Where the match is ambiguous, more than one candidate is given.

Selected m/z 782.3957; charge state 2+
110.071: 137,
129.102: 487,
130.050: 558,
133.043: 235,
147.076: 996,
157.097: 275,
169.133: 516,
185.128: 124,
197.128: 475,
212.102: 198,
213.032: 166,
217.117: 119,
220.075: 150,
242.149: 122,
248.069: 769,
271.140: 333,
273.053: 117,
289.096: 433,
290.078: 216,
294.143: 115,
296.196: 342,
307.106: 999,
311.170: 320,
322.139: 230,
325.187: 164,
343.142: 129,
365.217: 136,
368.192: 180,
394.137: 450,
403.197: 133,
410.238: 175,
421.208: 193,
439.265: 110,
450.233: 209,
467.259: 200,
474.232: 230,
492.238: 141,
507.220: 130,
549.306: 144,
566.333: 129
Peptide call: GVNPVVSYAVALSC[Carbamidomethyl]Q (0.99)
Mods: carbamidomethylation on C14; Mass error: +0.4 ppm; Backbone bonds with an ion: 9 of 14; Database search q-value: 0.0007; Observed mass: 1562.777 Da; Specificity: one end was not made by the enzyme
Peak labels: 147.076 = y1, 307.106 = y2, 394.137 = y3, 507.220 = y4, 157.097 = b2, 271.140 = b3, 368.192 = b4, 467.259 = b5, 566.333 = b6, 130.050 = y1-NH3, 289.096 = y2-H2O, 290.078 = y2-NH3, 450.233 = b5-NH3, 549.306 = b6-NH3, 129.102 = a2, 439.265 = a5, 169.133 = PV-CO internal, 185.128 = AL internal, 197.128 = PV internal, 212.102 = NP internal, 220.075 = SC[Carbamidomethyl]-CO internal, 242.149 = AVA internal, 248.069 = SC[Carbamidomethyl] internal, 296.196 = PVV internal, 311.170 = VNP internal, 322.139 = SYA internal, 410.238 = VNPV internal, 421.208 = VSYA internal, 133.043 = Imm-C(cam)

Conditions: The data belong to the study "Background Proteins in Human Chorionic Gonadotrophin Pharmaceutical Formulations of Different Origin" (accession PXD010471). The biological material was derived from Homo sapiens. enzyme=trypsin. Measured on Q Exactive (HCD).